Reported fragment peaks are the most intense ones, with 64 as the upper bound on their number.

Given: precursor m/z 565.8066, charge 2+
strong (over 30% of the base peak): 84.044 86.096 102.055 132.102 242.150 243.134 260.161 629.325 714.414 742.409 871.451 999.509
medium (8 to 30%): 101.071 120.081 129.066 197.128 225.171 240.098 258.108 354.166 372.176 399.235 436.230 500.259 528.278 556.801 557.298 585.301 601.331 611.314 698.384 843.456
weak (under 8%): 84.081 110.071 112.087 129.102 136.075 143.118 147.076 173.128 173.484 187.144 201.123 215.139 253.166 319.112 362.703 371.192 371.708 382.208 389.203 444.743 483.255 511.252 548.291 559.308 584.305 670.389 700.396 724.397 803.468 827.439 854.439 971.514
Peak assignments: 132.10 is y1 +L, 260.16 is y2 +Q, 389.20 is y3 +E, 399.24 is b3 +RLE, 528.28 is b4 +E, 629.33 is b5 +T, 742.41 is b6 +L, 371.71 is b6++, 871.45 is b7 +E, 436.23 is b7++, 999.51 is b8 +Q, 500.26 is b8++, 242.15 is y2-H2O, 243.13 is y2-NH3, 371.19 is y3-H2O, 372.18 is y3-NH3, 253.17 is b2-NH3, 382.21 is b3-NH3, 511.25 is b4-NH3, 611.31 is b5-H2O, 724.40 is b6-H2O, 362.70 is b6-H2O++, 601.33 is a5, 714.41 is a6, 843.46 is a7, 971.51 is a8, 556.80 is p-H2O++, 557.30 is p-NH3++, 187.14 is internal TL-CO, 197.13 is internal TL-H2O, 215.14 is internal TL, 240.10 is internal EQ-H2O, 258.11 is internal EQ, 84.04 is Imm-E-H2O, 86.10 is Imm-L/I, 101.07 is Imm-Q, 102.06 is Imm-E, 112.09 is Imm-R-NH3
Top candidate: RLEETLEQL (99%)
Mods: none
Chemical formula: C48H83N13O18
Intensity explained: 86%
Cleavages seen: 6 of 8
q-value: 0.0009
Protein: Oxysterol-binding protein 1 (OSBP, P22059)
Location: 303-311
Protein's organism: Homo sapiens
Neutral mass: 1129.599 Da
Stretches of unproven order: R1-E3

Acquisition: Organism of origin: Homo sapiens. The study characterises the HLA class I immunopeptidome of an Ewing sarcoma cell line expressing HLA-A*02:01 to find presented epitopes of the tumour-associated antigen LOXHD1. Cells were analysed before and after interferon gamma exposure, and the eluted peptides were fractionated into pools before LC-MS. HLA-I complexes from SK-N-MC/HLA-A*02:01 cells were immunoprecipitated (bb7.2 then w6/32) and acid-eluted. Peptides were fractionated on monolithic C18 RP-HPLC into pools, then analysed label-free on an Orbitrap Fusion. Conditions of this sample: run type: fraction series; strain: SK-N-MC expressing HLA-A*02:01; material: cells; health: Ewing sarcoma; treatment: interferon gamma; dose: 100 IU/mL; time: 24 h; extract: HLA class I peptides (bb7.2 immunoprecipitation); fraction: 10. No protease step here; the peptides were measured undigested. The peptide ions were fragmented by HCD; the mass spectrometer was Orbitrap Fusion.